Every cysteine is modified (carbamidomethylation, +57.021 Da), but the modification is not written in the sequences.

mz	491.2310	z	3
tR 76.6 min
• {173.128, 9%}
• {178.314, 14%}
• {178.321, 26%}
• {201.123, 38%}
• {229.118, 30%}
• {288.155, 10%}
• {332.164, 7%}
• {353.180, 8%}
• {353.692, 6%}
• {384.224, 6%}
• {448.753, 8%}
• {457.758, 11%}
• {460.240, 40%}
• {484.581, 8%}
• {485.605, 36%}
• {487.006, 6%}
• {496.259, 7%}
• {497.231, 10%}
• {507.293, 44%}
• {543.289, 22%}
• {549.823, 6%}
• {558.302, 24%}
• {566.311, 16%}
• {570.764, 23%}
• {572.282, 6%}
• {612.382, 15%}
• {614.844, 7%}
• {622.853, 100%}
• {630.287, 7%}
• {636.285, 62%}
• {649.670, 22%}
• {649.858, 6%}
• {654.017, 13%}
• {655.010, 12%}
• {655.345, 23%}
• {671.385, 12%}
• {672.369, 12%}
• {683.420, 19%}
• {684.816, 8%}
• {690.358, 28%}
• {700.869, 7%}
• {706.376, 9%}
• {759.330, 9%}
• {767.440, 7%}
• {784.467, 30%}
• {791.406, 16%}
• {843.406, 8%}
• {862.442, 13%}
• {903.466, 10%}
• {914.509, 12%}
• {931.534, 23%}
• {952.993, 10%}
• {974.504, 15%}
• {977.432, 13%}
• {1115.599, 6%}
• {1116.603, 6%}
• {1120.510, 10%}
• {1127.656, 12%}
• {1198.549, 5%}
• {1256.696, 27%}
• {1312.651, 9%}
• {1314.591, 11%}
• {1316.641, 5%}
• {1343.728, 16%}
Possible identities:
  SLMFAFEGGYHGR: confident, 99%
Modifications: none
Chemical formula: C67H94N18O18S
Theoretical neutral mass: 1470.6714 Da
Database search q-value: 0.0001
Order not fixed by the main ion series: A5-F6, G8-Y10, H11-G12
Marked peaks: a2 = 173.128, b2 = 201.123, b3 = 332.164, z3 = 353.180, c4 = 496.259, y9 2+ = 497.231, y10 2+ = 570.764, z6 = 630.287, y11 2+ = 636.285, z12 2+ = 684.816, z7 = 759.330, c7 = 843.406, z9 = 977.432, c10 = 1120.510, c12 = 1314.591
Likely co-fragmented peptide: DLLRPATFVPESK, charge 3, m/z 491.61; its peaks: b2 = 229.118, y4 = 460.240, y6 = 706.376, b7 = 767.440, b8 = 914.509

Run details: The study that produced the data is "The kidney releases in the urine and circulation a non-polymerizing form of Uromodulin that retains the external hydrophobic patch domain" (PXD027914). Protease: trypsin. The fragmentation method was EThcD.